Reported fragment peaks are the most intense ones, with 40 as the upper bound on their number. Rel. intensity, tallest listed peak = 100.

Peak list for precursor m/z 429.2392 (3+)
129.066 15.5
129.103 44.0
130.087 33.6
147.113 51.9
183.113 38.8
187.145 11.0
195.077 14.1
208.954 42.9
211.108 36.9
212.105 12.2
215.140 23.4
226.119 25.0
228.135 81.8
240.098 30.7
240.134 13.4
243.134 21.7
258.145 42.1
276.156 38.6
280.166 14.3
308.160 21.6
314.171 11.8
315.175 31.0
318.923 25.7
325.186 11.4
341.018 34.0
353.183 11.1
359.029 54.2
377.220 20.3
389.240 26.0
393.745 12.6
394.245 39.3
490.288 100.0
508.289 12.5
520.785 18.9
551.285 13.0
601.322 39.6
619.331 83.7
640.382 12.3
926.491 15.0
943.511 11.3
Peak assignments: 129.10: y1-18, 130.09: y1-17, 147.11: y1, 187.15: int TL-28, 211.11: b2-17, 212.11: int NP, 215.14: int TL, 226.12: int PQ, 228.14: b2, 243.13: int LE, 258.15: y2-18, 276.16: y2, 308.16: b3-17, 325.19: b3, 389.24: y3, 490.29: y4, 520.79: y9-18(2+), 601.32: y5-18, 619.33: y5, 943.51: y8-18
Peptide: INPQTLETLEK
Match confidence: 99%
Intensity explained: 61%
Protein match: Beta,beta-carotene 15,15'-dioxygenase (BCO1, Q9HAY6)
Location: 147-157
Measured neutral mass: 1284.696 Da
Order taken from the database: I1-N2, Q4-L6

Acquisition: The biological material was derived from Homo sapiens. The digest was prepared with trypsin. MS2 fragmentation method: HCD.